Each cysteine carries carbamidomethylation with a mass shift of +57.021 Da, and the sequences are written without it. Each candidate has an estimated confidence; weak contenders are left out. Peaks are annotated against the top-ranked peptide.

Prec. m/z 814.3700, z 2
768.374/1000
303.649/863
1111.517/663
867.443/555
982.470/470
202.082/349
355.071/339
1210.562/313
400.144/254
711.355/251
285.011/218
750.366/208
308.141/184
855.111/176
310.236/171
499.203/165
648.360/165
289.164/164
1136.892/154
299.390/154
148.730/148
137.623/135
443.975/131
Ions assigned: y7 (768.37), y10 (1111.52), y8 (867.44), y9 (982.47), b2 (202.08), b4-H2O (400.14), y6 (711.36), y7-H2O (750.37), y2 (289.16)
Possible sequences:
1. SNSEVEDVGPTSHNR	99%
Mods: none
Elemental formula: C64H102N22O28
Monoisotopic mass: 1626.7234 Da
Precursor mass error: +1.3 ppm
Intensity explained: 54%
Source protein: Probable ATP-dependent RNA helicase DDX10 (DDX10, Q13206)
Location: 829-843
Species: Homo sapiens
Observed mass: 1626.725 Da
Order not shown by the fragments: S1-N2, S3-V5, P10-H13, N14-R15

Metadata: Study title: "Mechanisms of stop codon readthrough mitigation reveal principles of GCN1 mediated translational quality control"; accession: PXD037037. Species in the dataset: Caenorhabditis elegans and Homo sapiens. Protease: trypsin. Spectra were recorded on Q Exactive HF using HCD fragmentation.